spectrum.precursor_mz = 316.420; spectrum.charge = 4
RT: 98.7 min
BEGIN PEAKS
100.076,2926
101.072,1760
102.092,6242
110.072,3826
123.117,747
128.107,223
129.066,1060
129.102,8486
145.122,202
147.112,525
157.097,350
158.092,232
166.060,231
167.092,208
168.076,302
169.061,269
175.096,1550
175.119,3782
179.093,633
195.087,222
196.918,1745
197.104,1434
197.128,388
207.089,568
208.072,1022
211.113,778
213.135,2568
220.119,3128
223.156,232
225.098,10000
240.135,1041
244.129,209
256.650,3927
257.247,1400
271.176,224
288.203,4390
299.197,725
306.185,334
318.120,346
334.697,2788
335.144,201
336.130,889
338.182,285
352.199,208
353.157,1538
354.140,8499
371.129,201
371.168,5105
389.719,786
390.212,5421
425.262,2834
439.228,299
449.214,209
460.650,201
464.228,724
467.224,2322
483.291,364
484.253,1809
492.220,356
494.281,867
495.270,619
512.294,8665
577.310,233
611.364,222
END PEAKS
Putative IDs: {"SHEIQGVSHIR": 0.65, "SHELQGVSHIR": 0.30}
The I/L forms fit the peaks equally well.
Peak assignments (top candidate): 101.072 is imm. Q | 110.072 is imm. H | 129.102 is internal GV-CO | 157.097 is internal GV | 158.092 is y1-NH3 | 175.119 is y1 | 197.104 is a2 | 207.089 is b2-H2O | 213.135 is y3++ | 225.098 is b2 | 244.129 is internal GVS | 256.650 is y4++ | 271.176 is y2-NH3 | 288.203 is y2 | 306.185 is y5++ | 334.697 is y6++ | 336.130 is b3-H2O | 338.182 is internal SHI | 354.140 is b3 | 389.719 is y7-H2O++ | 390.212 is y7-NH3++ | 425.262 is y3 | 439.228 is a4 | 449.214 is b4-H2O | 467.224 is b4 | 494.281 is y4-H2O | 495.270 is y4-NH3 | 512.294 is y4 | 611.364 is y5

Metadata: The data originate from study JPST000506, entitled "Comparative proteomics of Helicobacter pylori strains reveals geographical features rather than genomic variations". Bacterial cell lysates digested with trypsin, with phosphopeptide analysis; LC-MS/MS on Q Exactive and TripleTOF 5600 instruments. The sample: organism: Helicobacter pylori. The enzyme used for digestion was trypsin.